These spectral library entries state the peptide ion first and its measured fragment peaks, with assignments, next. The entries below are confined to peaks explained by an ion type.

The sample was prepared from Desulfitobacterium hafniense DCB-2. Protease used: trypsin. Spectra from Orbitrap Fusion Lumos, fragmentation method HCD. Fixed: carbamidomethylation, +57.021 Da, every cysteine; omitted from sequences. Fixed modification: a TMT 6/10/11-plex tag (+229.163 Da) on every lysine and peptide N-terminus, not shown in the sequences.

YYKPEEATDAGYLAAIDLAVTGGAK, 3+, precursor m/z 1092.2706
1) 136.08 (rel. 9) immonium Y
2) 157.13 (rel. 3) LA-CO internal
3) 185.13 (rel. 5) LA internal
4) 201.12 (rel. 4) VT internal
5) 229.12 (rel. 6) ID internal
6) 230.17 (rel. 47) cleaved tag
7) 256.17 (rel. 4) LAA internal
8) 300.16 (rel. 13) AID internal
9) 365.24 (rel. 4) a1
10) 371.19 (rel. 7) AAID internal
11) 376.28 (rel. 24) y1
12) 393.24 (rel. 11) b1
13) 447.32 (rel. 10) y2
14) 457.28 (rel. 8) b3++
15) 504.34 (rel. 17) y3
16) 556.30 (rel. 8) b2
17) 561.36 (rel. 44) y4
18) 570.33 (rel. 8) b5++
19) 634.85 (rel. 17) b6++
20) 662.41 (rel. 66) y5
21) 670.37 (rel. 10) b7++
22) 720.90 (rel. 8) b8++
23) 761.48 (rel. 32) y6
24) 769.40 (rel. 6) b9-H2O++
25) 778.41 (rel. 81) b9++
26) 813.93 (rel. 32) b10++
27) 832.51 (rel. 29) y7
28) 833.43 (rel. 6) b11-H2O++
29) 842.44 (rel. 100) b11++
30) 885.56 (rel. 8) a3
31) 913.56 (rel. 27) b3
32) 914.97 (rel. 4) b12-H2O++
33) 923.97 (rel. 57) b12++
34) 945.60 (rel. 19) y8
35) 980.51 (rel. 27) b13++
36) 1016.03 (rel. 18) b14++
37) 1051.55 (rel. 7) b15++
38) 1060.62 (rel. 25) y9
39) 1139.66 (rel. 5) b5
40) 1165.61 (rel. 5) b17++
41) 1173.71 (rel. 10) y10
42) 1244.75 (rel. 10) y11
43) 1268.70 (rel. 6) b6
44) 1315.78 (rel. 8) y12
45) 1339.74 (rel. 5) b7
46) 1555.81 (rel. 8) b9
47) 1683.87 (rel. 5) b11
Estimated confidence: 99%